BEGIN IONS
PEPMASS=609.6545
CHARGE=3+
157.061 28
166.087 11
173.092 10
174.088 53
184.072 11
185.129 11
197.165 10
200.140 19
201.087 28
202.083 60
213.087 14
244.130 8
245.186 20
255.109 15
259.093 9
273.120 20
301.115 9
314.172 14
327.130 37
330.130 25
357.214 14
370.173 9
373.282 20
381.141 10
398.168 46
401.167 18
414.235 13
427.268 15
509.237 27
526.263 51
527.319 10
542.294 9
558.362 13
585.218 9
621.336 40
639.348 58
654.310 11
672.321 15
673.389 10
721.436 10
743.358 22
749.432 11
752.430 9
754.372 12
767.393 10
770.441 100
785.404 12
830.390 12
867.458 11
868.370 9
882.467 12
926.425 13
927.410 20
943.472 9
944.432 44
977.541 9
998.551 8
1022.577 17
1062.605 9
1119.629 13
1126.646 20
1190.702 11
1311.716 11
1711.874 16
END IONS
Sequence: NSAEEAVKDIPDNAKLL, 0.99
Mods: none
Mass error: -0.3 ppm
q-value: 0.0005
Protein: Probable succinyl-CoA:3-ketoacid coenzyme A transferase, mitochondrial (C05C10.3, Q09450)
Observed mass: 1825.942 Da
Stretches of unproven order: N1-S2, E4-V7, N13-A14
Annotated peaks:
- 245.186: y2+
- 373.282: y3+
- 558.362: y5+
- 673.389: y6+
- 770.441: y7+
- 998.551: y9+
- 1126.646: y10+
- 202.083: b2+
- 273.120: b3+
- 944.432: b9+
- 752.430: y7-H2O+
- 184.072: b2-H2O+
- 255.109: b3-H2O+
- 585.218: b6-NH3+
- 926.425: b9-H2O+
- 927.410: b9-NH3+
- 174.088: a2+
- 301.115: internal DNA
- 327.130: internal PDN
- 330.130: internal AEE
- 357.214: internal KDI
- 398.168: internal PDNA
- 401.167: internal AEEA
- 414.235: internal AVKD
- 427.268: internal NAKL
- 526.263: internal PDNAK
- 639.348: internal PDNAKL

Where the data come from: Species of origin: Caenorhabditis elegans. Conditions of this sample: strain: syp-4::ha(ie29); gfp::cosa-1(meIs8); genotype: HA-tagged SYP-4, GFP-tagged COSA-1; material: meiotic nuclei from germline; time: young adult (48 hours after L1); medium: peptone-enriched nematode growth medium with E. coli OP50; treatment: bait: anti-HA antibody (SYP-4::HA); extract: anti-HA immunoprecipitation, in-gel digestion. Protease used: chymotrypsin.